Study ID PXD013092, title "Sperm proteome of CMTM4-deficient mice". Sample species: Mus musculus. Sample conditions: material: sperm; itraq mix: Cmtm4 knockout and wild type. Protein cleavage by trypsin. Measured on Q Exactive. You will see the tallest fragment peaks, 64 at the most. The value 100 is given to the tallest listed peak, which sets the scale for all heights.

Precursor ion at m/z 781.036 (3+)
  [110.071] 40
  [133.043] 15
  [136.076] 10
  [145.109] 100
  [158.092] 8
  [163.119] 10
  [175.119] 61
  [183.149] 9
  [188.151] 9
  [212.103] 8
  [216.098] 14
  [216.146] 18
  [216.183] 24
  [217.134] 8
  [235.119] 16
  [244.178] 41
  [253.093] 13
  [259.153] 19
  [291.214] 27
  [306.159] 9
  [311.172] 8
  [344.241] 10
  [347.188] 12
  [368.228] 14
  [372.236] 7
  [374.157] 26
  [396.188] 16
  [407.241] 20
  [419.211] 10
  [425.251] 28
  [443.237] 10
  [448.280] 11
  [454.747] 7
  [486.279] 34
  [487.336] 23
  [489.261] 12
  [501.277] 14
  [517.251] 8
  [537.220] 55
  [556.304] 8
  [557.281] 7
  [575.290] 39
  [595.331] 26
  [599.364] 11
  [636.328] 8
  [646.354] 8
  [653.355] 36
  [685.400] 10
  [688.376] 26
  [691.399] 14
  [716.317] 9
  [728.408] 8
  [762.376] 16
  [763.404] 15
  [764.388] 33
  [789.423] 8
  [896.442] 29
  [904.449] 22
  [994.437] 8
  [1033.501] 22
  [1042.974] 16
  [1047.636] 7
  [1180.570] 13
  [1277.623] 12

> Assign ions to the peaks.
145.109 = tag ion, 175.119 = y1, 110.071 = H immonium, 575.290 = b4, 653.355 = y5, 764.388 = y6-NH3, 896.442 = y7, 688.376 = b5, 904.449 = b7, 1033.501 = y8, 133.043 = C(cam) immonium, 1180.570 = y9, 1277.623 = y10, 443.237 = b3-H2O, 306.159 = y2, 517.251 = y8 2+, 556.304 = y4, 789.423 = b6, 636.328 = y5-NH3, 158.092 = y1-NH3, 557.281 = b4-H2O

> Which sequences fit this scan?
[iTRAQ4plex]-SQTNLTDC[Carbamidomethyl]PFHDQPHLMR, probability 0.99

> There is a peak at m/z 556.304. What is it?
At m/z 556.304: y4, corresponding to the last 4 residues (HLMR), charge 1+.

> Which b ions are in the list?
b4, b5, b6 and b7.

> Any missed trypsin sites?
No missed cleavages.

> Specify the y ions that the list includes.
y1, y2, y4, y5, y7, y8, y9 and y10.